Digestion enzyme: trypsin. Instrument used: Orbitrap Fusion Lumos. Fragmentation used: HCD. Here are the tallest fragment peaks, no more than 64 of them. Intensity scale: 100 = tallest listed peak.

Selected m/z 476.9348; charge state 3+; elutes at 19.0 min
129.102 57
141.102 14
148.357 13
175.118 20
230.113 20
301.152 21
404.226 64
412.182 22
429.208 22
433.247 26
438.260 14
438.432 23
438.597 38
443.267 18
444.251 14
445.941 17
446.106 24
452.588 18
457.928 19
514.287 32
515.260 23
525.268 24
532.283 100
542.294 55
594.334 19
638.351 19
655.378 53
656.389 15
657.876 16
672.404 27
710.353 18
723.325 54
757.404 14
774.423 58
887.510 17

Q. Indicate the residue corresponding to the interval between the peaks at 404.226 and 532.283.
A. It works out to 128.057, which fits glutamine (Q) (residue mass 128.059).

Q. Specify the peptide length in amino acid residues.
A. The peptide has 11 residues.

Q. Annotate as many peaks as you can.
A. 175.118 [y1], 404.226 [y3], 532.283 [y4], 774.423 [y5], 887.510 [y6], 444.251 [y6^2], 301.152 [b3], 429.208 [b4], 542.294 [b5], 655.378 [b6], 515.260 [y4-17], 757.404 [y5-17], 412.182 [b4-17], 525.268 [b5-17], 638.351 [b6-17], 230.113 [int. QT]

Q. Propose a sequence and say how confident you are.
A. KGDQILK(gg)QTQR
Reliability: 99%
Alternative assignments: -

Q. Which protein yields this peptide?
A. Titin (Ttn, A2ASS6), residues 22890 to 22900.

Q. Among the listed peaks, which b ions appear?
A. b3, b4, b5 and b6.